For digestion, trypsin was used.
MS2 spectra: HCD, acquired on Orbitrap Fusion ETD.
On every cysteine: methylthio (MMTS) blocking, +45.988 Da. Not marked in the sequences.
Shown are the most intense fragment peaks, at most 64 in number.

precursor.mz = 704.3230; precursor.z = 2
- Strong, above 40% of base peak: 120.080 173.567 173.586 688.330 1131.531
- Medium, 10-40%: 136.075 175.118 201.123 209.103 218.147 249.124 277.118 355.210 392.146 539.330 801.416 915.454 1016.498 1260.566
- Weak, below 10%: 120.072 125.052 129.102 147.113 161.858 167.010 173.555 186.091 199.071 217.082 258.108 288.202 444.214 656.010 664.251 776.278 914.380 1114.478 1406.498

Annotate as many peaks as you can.
120.080 imm F; 129.102 y1-18; 147.113 y1; 199.071 int(DT-18); 201.123 y2-17; 209.103 int(HA); 217.082 int(DT); 218.147 y2; 249.124 a2; 277.118 b2; 355.210 y3; 392.146 b3; 539.330 y5; 688.330 y6; 801.416 y7; 915.454 y8; 1016.498 y9; 1131.531 y10; 1260.566 y11

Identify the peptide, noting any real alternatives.
FEDTNLCAIHAK
Probability correct: 0.99

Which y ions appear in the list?
y1, y2, y3, y5, y6, y7, y8, y9, y10 and y11.

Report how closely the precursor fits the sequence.
That is an error of -0.6 ppm, since the calculated m/z is 704.3234.

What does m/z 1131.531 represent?
The signal at m/z 1131.531 is annotated y10: the last 10 residues (DTNLCAIHAK), charge 1+.

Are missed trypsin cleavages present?
No missed sites.